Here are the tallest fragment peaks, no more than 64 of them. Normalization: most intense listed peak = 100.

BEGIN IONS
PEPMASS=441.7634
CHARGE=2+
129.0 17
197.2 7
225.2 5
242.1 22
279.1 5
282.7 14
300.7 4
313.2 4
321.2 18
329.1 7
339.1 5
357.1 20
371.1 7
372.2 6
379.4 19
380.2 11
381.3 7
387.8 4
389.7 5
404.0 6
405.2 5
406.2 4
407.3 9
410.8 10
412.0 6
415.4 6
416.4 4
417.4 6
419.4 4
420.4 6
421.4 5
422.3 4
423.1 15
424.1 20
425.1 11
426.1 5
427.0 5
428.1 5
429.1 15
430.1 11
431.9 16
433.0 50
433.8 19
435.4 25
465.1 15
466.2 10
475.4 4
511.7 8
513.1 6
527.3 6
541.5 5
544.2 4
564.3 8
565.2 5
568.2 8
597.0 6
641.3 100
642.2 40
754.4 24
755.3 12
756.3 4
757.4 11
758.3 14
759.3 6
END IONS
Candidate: KLPPNWK, 0.80
Precursor neutral mass: 881.512 Da
Peak assignments: 544.2 y4, 641.3 y5, 754.4 y6, 242.1 b2, 339.1 b3, 129.0 y1-H2O, 429.1 y3-H2O, 225.2 b2-NH3, 321.2 b3-H2O or y5++, 433.0 parent-H2O++, 642.2 y5 isotope, 755.3 y6 isotope

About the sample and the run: This one is from Chlamydomonas reinhardtii. Recorded for this sample: run type: fraction series; strain: UTEX 2337 (cell wall-less); material: whole cells; extract: nuclear extract (CelLytic PN kit); method: size exclusion fractionation (BioSep-SEC-s4000), Orbitrap Fusion; fraction: 14. For digestion, trypsin was used. MS2 resolution: low (0.5 m/z tolerance).